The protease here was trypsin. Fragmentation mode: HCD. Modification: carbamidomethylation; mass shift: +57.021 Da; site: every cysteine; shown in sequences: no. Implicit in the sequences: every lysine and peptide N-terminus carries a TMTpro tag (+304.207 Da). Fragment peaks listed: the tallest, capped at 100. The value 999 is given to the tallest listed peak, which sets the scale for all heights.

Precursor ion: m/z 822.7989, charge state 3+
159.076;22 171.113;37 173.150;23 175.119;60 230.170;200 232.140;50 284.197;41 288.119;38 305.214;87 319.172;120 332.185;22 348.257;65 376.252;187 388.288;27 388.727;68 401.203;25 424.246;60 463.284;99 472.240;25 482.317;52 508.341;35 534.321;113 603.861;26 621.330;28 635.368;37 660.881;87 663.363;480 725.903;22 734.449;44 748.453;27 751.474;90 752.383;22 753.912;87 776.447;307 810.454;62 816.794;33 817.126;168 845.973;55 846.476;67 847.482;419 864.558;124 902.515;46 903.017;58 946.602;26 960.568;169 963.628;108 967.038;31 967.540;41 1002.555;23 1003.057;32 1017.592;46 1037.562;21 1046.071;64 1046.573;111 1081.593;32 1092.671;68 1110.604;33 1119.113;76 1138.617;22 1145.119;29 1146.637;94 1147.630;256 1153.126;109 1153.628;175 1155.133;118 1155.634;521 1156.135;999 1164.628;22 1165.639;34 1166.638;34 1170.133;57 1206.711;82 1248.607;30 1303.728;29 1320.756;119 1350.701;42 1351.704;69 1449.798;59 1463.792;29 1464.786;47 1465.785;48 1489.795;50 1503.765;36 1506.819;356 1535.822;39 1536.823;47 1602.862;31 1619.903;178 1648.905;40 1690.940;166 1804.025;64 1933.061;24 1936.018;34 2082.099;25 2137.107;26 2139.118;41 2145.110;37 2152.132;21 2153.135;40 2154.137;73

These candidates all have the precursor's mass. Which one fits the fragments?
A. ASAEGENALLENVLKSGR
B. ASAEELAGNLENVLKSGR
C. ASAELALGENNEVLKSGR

C: ASAELALGENNEVLKSGR. Matched b and y ion counts: 21 for A, 21 for B and 35 for C.

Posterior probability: 0.99
Peak assignments: 159.076 -> int. SA | 171.113 -> int. LG | 175.119 -> y1 | 232.140 -> y2 | 288.119 -> int. SAE | 305.214 -> whole tag | 319.172 -> y3 | 348.257 -> a1 | 376.252 -> b1 | 401.203 -> int. SAEL | 463.284 -> b2 | 482.317 -> y6^2 | 534.321 -> b3 | 603.861 -> y8^2 | 635.368 -> a4 | 660.881 -> y9^2 | 663.363 -> b4 | 734.449 -> y4-17 | 748.453 -> a5 | 751.474 -> y4 | 753.912 -> y11^2 | 776.447 -> b5 | 810.454 -> y12^2 | 816.794 -> p-18^3 | 817.126 -> p-17^3 | 845.973 -> y13^2 | 846.476 -> y13^2 isotope | 847.482 -> b6 | 864.558 -> y5 | 902.515 -> y14^2 | 903.017 -> y14^2 isotope | 946.602 -> y6-17 | 960.568 -> b7 | 963.628 -> y6 | 967.038 -> y15^2 | 967.540 -> y15^2 isotope | 1002.555 -> y16^2 | 1003.057 -> y16^2 isotope | 1017.592 -> b8 | 1037.562 -> y17-17^2 | 1046.071 -> y17^2 | 1046.573 -> y17^2 isotope | 1092.671 -> y7 | 1146.637 -> b9 | 1206.711 -> y8 | 1303.728 -> y9-17 | 1320.756 -> y9 | 1449.798 -> y10 | 1489.795 -> y11-17 | 1503.765 -> b12 | 1506.819 -> y11 | 1619.903 -> y12 | 1690.940 -> y13 | 1804.025 -> y14 | 1933.061 -> y15